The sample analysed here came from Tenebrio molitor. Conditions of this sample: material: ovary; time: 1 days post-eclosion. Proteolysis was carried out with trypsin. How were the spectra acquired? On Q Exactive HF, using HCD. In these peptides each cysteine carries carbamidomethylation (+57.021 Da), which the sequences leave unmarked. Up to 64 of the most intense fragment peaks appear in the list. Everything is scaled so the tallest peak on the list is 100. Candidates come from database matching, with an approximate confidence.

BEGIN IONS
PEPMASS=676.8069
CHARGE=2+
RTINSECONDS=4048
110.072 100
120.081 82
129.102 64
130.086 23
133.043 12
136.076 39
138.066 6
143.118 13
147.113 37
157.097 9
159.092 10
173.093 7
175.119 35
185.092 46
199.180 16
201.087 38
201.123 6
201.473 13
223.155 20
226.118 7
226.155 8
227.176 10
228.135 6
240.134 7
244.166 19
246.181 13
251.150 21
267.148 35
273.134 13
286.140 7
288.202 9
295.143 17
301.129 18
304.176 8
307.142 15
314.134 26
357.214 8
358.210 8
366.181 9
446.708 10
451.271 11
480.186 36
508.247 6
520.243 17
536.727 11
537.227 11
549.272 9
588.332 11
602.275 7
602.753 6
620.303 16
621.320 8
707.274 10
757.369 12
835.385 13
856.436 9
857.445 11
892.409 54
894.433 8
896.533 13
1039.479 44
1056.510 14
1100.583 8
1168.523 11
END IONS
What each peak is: 175.119 [y1+]; 288.202 [y2+]; 451.271 [y3+]; 588.332 [y4+]; 835.385 [y6+]; 892.409 [y7+]; 446.708 [y7++]; 1039.479 [y8+]; 520.243 [y8++]; 1168.523 [y9+]; 185.092 [b2+]; 314.134 [b3+]; 157.097 [a2+]; 286.140 [a3+]; 173.093 [AE-CO internal]; 201.087 [AE internal]; 273.134 [HY-CO internal]; 301.129 [HY internal]; 110.072 [imm H]; 120.081 [imm F]; 133.043 [imm C(cam)]; 136.076 [imm Y]
Peptide: (+42.01)-AAEFGCSHYIR
Estimated probability: 99%
Formula: C59H85N17O18S; Explained intensity: 51%; Cleavages seen: 8 of 10; Neutral mass: 1351.599 Da; Residues the ladder does not order: A1-A2, C6-S7
Another precursor seems to contribute: FFAEVHALECK (2+, m/z 675.83): 147.113 [y1+]; 295.143 [b2+]; 307.142 [y2+]; 366.181 [b3+]; 549.272 [y4+]; 620.303 [y5+]; 757.369 [y6+]; 856.436 [y7+]; 1056.510 [y9+]